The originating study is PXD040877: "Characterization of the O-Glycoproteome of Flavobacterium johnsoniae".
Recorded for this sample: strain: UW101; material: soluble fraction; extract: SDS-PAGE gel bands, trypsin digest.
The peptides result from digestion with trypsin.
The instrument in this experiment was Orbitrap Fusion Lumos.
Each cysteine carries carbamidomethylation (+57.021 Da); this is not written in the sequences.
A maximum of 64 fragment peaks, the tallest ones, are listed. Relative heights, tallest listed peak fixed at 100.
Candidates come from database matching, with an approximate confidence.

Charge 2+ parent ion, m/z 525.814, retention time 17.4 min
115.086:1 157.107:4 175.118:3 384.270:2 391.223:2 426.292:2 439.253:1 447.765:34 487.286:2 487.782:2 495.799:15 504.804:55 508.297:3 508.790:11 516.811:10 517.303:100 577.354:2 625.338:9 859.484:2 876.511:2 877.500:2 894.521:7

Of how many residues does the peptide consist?
A total of 9 residues.

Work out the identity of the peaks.
175.118 (y1 +R); 625.338 (y6); 391.223 (y7++ +R); 894.521 (y8 +L); 447.765 (y8++); 426.292 (b3 +RLR); 876.511 (b8); 157.107 (y1-H2O); 877.500 (y8-NH3); 439.253 (y8-NH3++); 577.354 (b5-NH3); 859.484 (b8-NH3); 516.811 (parent-H2O++); 517.303 (parent-NH3++)

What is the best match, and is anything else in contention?
RLRPAPQGR
Assignment confidence: near certain, 99%